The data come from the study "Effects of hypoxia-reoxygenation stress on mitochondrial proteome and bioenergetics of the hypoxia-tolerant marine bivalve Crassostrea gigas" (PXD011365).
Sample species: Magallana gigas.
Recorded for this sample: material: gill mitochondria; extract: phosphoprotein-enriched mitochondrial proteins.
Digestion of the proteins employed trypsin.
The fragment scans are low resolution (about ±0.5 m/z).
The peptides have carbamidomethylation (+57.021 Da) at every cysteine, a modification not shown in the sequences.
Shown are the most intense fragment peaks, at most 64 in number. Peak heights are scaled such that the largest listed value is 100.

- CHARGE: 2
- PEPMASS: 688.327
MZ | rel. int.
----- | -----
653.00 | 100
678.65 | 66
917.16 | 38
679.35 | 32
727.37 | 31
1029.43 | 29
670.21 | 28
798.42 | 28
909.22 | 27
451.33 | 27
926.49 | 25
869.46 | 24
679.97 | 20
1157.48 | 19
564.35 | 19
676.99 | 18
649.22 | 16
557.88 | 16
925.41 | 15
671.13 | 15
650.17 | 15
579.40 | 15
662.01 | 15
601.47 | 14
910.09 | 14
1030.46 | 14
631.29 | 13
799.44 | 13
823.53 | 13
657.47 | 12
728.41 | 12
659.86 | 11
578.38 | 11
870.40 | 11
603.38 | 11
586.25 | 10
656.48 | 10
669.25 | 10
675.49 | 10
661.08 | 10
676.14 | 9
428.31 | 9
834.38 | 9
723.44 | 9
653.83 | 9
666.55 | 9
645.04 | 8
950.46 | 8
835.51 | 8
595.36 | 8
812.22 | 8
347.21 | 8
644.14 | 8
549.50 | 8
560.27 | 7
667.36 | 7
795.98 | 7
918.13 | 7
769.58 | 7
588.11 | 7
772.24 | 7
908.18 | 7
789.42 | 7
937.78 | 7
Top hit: SMGACAAYIYIR (0.99)
Chemical formula: C60H94N16O17S2 | Theoretical neutral mass: 1374.6424 Da | Share of listed intensity explained: 33% | Precursor neutral mass: 1374.639 Da | Residues the ladder does not order: S1-M2, G3-A4, Y10-R12
Matched peaks:
ion	m/z
prec-H2O²⁺	679.35
y5	727.37
y8	1029.43
y6	798.42
y3	451.33
y7	869.46
y10	1157.48
y4	564.35
b7	649.22
b9	925.41
y10²⁺	579.40
y8 13C	1030.46
b7-H2O	631.29
y6 13C	799.44
y5 13C	728.41
y7 13C	870.40
b8	812.22
b4	347.21
b6-H2O	560.27